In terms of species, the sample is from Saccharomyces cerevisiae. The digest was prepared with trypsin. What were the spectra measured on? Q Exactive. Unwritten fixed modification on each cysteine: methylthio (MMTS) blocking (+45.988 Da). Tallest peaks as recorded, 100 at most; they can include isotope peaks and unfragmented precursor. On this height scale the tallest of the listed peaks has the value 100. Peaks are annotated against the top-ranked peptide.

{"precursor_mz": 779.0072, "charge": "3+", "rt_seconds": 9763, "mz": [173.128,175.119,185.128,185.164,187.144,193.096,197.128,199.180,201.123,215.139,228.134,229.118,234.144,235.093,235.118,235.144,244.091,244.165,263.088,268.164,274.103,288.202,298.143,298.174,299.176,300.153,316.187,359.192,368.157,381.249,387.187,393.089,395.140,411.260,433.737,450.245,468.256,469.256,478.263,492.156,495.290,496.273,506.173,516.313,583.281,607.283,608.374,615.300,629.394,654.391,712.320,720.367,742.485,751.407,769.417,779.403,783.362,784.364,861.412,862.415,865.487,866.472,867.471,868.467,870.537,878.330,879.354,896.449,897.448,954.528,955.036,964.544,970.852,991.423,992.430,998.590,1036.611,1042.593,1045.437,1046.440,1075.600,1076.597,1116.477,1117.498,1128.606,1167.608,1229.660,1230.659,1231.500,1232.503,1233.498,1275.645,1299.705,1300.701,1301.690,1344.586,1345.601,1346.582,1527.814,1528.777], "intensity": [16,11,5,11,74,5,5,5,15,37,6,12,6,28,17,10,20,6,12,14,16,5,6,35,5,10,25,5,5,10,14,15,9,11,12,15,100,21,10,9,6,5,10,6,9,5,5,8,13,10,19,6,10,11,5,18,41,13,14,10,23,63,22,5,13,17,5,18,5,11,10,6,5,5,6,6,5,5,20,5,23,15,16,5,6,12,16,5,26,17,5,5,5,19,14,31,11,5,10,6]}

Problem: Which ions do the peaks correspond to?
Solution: 468.256 y4+, 783.362 y7+, 1344.586 y12+, 235.093 a2+, 1231.500 y11+, 469.256 y4+ M+1, 1045.437 y9+, 712.320 y6+, 896.449 y8+, 878.330 b8+, 1232.503 y11+ M+1, 274.103 int(SDA), 1116.477 y10+, 450.245 y4-H2O+, 393.089 int(CDQ), 387.187 int(SDAI), 784.364 y7+ M+1, 263.088 b2+, 300.153 int(DAI), 506.173 b4+, 583.281 y5+, 492.156 int(CDQV), 234.144 y2+, 992.430 b9+ M+1, 1046.440 y9+ M+1, 991.423 b9+, 1233.498 y11+ M+2, 897.448 y8+ M+1

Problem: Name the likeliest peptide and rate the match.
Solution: ICDQVSDAILDACLAEDPHSK
How sure: firm, 99%

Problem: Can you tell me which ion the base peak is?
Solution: m/z 468.256 is identified as y4+, representing the last 4 residues (PHSK), charge 1+.